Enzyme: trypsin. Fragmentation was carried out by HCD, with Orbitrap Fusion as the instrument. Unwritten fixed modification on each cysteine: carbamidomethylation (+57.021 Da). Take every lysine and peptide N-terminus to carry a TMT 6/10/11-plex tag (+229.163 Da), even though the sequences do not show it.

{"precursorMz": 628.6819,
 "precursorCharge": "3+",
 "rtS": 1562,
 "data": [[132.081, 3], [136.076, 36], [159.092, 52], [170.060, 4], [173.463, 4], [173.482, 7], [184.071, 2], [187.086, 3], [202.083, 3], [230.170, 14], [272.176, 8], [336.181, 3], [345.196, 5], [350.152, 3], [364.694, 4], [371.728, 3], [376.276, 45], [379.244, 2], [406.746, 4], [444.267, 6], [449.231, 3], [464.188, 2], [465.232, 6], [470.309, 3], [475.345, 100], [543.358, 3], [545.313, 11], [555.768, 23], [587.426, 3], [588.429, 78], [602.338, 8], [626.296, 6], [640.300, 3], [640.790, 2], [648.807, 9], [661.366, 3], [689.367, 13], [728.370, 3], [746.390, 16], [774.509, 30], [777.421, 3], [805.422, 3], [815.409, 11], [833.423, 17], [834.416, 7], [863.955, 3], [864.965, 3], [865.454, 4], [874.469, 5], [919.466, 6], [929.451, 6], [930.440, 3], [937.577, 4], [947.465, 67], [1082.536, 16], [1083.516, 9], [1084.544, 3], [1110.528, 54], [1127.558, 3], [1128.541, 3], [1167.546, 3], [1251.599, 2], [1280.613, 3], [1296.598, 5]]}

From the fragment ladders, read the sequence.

In neutral form, the 3+ precursor at m/z 628.6819 has a mass of 1883.024 Da.

y series from the C-terminal end, starting value H2O + H+ (19.018):
y1 376.276: +357.258 = K(+229.16)
y2 475.345: +99.069 = V
y3 588.429: +113.084 = L/I
y4 774.509: +186.080 = W
y5 937.577: +163.068 = Y
Spacing between the final y ion and MH+: 946.45 = a gap, not read here

Reading the b ions from the N-terminus, with a proton (1.007) as the start:
b1 345.196: +344.189 = D with the terminal +229.16
b2 444.267: +99.071 = V
b3 545.313: +101.046 = T
b4 602.338: +57.025 = G
b5 689.367: +87.029 = S
b6 746.390: +57.023 = G
b7 833.423: +87.033 = S
b8 947.465: +114.042 = N
b9 1110.528: +163.063 = Y
b10 1296.598: +186.070 = W
From the end of the b ladder to the whole peptide (MH+, less water): 569.42 = a gap, not read here

It matches DVTGSGSNYWIVK, which is 1883.019 Da by calculation. Caveat: nothing in these steps tells L from I.

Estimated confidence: 0.99
Ions assigned:
376.276,y1
475.345,y2
588.429,y3
774.509,y4
937.577,y5
345.196,b1
444.267,b2
545.313,b3
602.338,b4
689.367,b5
746.390,b6
833.423,b7
947.465,b8
1110.528,b9
1296.598,b10
379.244,y4-NH3^2
661.366,y10-H2O^2
815.409,b7-H2O
929.451,b8-H2O
930.440,b8-NH3
805.422,a7
919.466,a8
1082.536,a9
184.071,internal SN-H2O
202.083,internal SN
350.152,internal YW
136.076,Imm-Y
159.092,Imm-W
230.170,cleaved tag